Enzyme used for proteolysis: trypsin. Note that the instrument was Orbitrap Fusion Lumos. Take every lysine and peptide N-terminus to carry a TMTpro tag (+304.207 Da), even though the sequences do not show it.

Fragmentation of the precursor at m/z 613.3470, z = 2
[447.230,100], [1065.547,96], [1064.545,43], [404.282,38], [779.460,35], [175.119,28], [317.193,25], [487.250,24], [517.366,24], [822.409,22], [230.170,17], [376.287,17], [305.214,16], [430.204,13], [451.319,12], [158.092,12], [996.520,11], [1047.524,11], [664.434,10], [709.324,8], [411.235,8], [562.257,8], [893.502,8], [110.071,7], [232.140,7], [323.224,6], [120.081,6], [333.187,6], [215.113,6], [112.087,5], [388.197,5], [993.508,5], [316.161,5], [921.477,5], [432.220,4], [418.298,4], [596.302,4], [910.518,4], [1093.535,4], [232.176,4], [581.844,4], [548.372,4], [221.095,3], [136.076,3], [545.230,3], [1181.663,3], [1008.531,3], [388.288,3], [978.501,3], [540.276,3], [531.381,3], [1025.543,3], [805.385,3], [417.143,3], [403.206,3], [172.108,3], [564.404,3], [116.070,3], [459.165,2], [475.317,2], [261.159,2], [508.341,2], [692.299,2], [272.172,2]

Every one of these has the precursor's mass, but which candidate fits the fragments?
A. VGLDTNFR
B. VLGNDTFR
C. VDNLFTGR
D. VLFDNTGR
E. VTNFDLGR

Option D: VLFDNTGR. Number of matched b and y ions: 3 for A, 5 for B, 6 for C, 12 for D and 4 for E.

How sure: very strong, 99%
Assignments:
y4: 447.230
b1: 404.282
b4: 779.460
y1: 175.119
b2: 517.366
y7: 822.409
a1: 376.287
cleaved tag: 305.214
y4-NH3: 430.204
y1-NH3: 158.092
b3: 664.434
y6: 709.324
y5: 562.257
b5: 893.502
y2: 232.140
F immonium: 120.081
y3: 333.187
y2-NH3: 215.113
R-NH3 immonium: 112.087
y3-NH3: 316.161
y5-NH3: 545.230
y7-NH3: 805.385
int LF: 261.159
y6-NH3: 692.299